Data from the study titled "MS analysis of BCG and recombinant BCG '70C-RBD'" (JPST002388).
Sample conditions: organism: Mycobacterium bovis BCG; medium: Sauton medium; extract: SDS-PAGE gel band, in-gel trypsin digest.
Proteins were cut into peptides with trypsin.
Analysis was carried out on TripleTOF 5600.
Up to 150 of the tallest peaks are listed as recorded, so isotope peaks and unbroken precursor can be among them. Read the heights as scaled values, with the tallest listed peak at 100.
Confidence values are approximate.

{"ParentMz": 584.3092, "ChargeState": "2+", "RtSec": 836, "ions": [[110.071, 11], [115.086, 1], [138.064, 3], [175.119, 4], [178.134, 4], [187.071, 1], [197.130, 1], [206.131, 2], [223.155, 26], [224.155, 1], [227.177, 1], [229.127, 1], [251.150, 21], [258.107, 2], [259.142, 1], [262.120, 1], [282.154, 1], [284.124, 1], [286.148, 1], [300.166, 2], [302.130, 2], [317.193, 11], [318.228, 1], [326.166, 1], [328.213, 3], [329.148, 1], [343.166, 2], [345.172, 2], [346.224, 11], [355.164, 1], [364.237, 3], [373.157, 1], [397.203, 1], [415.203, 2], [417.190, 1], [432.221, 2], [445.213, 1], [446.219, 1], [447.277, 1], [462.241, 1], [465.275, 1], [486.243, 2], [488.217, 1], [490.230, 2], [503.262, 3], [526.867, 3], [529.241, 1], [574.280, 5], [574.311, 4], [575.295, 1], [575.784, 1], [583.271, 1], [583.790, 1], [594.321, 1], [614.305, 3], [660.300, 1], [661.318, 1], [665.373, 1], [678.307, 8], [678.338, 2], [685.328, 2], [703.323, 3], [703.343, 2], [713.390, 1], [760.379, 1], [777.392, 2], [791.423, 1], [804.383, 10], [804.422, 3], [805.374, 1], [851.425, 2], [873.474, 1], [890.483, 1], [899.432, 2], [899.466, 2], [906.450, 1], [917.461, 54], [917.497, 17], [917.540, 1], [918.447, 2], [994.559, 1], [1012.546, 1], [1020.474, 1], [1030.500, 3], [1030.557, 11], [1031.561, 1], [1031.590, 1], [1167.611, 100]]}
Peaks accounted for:
175.12 y1
317.19 y3
432.22 y4
503.26 y5
574.28 y6
703.34 y7
804.38 y8
917.46 y9
1030.56 y10
251.15 b2
364.24 b3
465.28 b4
594.32 b5
665.37 b6
851.43 b8
229.13 y2-NH3
300.17 y3-NH3
415.20 y4-NH3
486.24 y5-NH3
685.33 y7-H2O
343.17 y7-H2O(2+)
899.47 y9-H2O
1012.55 y10-H2O
346.22 b3-H2O
447.28 b4-H2O
223.16 a2
575.30 precursor-H2O(2+)
575.78 precursor-NH3(2+)
1167.61 precursor
187.07 int. AD
227.18 int. IL
258.11 int. AAD
284.12 int. TEA-H2O
302.13 int. TEA
329.15 int. AADA
110.07 H immonium
224.16 a2+i
805.37 y8+i
1031.56 y10+i
What it could be:
1. HILTEAADAAR (0.99)
Mods: none
Elemental formula: C49H82N16O17
Matched intensity: 76%
Bond coverage: 9 of 10
Measured neutral mass: 1166.604 Da
Residues the ladder does not order: none